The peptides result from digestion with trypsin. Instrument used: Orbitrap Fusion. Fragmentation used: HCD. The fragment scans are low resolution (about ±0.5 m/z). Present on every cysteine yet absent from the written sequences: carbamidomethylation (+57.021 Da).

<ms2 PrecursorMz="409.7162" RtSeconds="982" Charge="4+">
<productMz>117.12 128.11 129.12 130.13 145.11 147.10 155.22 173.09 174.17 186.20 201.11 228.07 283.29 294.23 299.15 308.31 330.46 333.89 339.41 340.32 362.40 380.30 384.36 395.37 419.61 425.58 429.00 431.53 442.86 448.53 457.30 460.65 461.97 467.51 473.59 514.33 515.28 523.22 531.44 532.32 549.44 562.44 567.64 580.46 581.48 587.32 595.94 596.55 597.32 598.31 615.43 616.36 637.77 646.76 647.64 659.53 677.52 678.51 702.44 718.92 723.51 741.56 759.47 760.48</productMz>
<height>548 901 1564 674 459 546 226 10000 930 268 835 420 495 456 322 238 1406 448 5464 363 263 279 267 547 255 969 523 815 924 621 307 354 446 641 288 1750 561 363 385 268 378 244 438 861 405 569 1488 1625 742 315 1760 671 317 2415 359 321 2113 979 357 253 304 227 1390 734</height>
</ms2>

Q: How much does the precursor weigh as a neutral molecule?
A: Computed: 1634.836 Da. Method: (m/z − 1.00728) × 4.

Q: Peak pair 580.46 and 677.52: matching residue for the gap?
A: Spacing 97.06 -> proline (P), residue mass 97.05.

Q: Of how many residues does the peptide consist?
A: Residues: 16.

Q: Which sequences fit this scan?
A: SIGSTGGRQDPGKTFK
Match confidence: 99%

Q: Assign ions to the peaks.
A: 129.12 (y1-H2O), 147.10 (y1), 173.09 (a2), 201.11 (b2), 294.23 (y2), 339.41 (y6^2+), 395.37 (y3), 431.53 (y12^3+), 562.44 (y5-H2O), 580.46 (y5), 581.48 (y5 isotope), 595.94 (y11^2+), 646.76 (y12^2+), 677.52 (y6), 678.51 (y6 isotope)

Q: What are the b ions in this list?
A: b2.

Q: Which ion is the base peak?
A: The signal at m/z 173.09 corresponds to a2, namely the first 2 residues (SI), charge 1+, minus CO.

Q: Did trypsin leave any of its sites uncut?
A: Missed after R8 and K13; count 2.

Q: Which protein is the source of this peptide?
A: Large ribosomal subunit protein uL3 (rplC, A9W4Q1), residues 143 to 158.